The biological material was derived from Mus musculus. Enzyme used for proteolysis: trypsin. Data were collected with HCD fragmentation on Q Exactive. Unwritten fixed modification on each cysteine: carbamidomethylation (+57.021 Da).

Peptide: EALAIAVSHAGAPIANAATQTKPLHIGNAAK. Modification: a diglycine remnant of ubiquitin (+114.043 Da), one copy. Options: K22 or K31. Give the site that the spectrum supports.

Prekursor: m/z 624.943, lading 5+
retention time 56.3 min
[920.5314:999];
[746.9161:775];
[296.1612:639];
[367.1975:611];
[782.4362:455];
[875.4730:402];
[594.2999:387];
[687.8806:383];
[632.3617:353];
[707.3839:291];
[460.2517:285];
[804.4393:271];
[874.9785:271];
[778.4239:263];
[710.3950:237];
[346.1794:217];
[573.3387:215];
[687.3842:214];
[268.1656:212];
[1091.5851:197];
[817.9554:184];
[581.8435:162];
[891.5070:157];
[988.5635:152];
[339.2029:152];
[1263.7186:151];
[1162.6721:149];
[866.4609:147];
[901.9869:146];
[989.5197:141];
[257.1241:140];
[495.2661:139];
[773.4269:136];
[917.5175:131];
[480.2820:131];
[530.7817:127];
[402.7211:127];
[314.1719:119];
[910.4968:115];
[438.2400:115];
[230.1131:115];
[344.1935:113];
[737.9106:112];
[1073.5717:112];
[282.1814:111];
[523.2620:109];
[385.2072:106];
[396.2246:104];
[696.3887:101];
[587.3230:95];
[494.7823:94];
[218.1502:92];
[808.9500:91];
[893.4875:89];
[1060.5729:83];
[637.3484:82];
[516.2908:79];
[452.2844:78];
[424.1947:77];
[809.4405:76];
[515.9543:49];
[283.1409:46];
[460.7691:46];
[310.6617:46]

The modification is placed on K22, which gives EALAIAVSHAGAPIANAATQTK[GG]PLHIGNAAK. y5 at 460.2517, b24^3 at 804.4393 and y9 at 920.5314 can be matched with the modification on K22, but not with it on K31.

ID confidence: secure
Peak identities: y2 +AK (218.15) | y5 +GNA (460.25) | y6 +I (573.34) | y7 +H (710.40) | y9 +PL (920.53) | y9^2 (460.77) | y10 +K[GG] (1162.67) | y10^2 (581.84) | y11 +T (1263.72) | y11^2 (632.36) | y12^2 +Q (696.39) | y13^2 +T (746.92) | y14^2 +A (782.44) | y15^2 +A (817.96) | y16^2 +N (874.98) | y17^2 +A (910.50) | b3 +EAL (314.17) | b4 +A (385.21) | b12 (1091.59) | b24^3 (804.44) | y12-18^2 (687.38) | y12-17^2 (687.88) | y13-18^2 (737.91) | y14-18^2 (773.43) | y15-18^2 (808.95) | y15-17^2 (809.44) | y16-17^2 (866.46) | y17-17^2 (901.99) | b3-18 (296.16) | b4-18 (367.20) | b5-18 (480.28) | b12-18 (1073.57) | internal TQ (230.11) | internal ANA (257.12) | internal API (282.18) | internal GAPI (339.20) | internal TK[GG] (344.19) | internal PIAN (396.22) | y16^2 iso1 (875.47)